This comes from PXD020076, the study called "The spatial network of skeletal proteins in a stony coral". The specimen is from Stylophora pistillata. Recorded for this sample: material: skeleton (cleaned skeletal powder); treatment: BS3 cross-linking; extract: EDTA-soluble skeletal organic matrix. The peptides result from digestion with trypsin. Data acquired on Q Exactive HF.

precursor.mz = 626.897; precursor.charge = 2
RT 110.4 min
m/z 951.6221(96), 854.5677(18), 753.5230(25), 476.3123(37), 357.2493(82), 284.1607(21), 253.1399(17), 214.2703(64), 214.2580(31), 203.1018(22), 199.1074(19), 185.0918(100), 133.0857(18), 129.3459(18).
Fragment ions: {"y3": 357.2493, "y7": 753.5230, "y8": 854.5677, "y9": 951.6221, "y9++": 476.3123, "b2": 203.1018, "b2-H2O": 185.0918, "b3-H2O": 284.1607, "int PT": 199.1074}
Putative peptide: TTVPTILGLPLK (90%)
Modified residues: none | Intensity explained: 74% | Backbone bonds with an ion: 5 of 11 | Measured neutral mass: 1251.779 Da